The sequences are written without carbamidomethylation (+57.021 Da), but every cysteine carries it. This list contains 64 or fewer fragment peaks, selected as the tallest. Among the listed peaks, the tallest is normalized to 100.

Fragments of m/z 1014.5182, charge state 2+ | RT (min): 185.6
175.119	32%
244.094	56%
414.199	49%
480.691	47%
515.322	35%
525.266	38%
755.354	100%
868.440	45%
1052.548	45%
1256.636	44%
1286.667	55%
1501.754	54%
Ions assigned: internal QD (244.09), b4 (414.20), y4 (525.27), y6 (755.35), y7 (868.44), y9 (1052.55), b12-NH3 (1256.64), y11 (1286.67), y13 (1501.75)
ID: GLQDLTNSFAIITEYNTK (very likely, 90%)
Mods: none | Mass error: +0.4 ppm | Explained intensity: 81% | Bonds covered: 7 of 17 | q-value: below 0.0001 | Protein's organism: Pseudomonas aeruginosa | Order taken from the database: G1-D4, T6-N7, S8-F9, A10-I11, T13-E14, Y15-K18

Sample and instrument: The sample was obtained from Pseudomonas aeruginosa PAO1. The sample: material: cells; medium: M9 minimal medium; time: 16 h (mid-log phase). The protein sample was treated with trypsin for digestion. Instrument for these spectra: Q Exactive.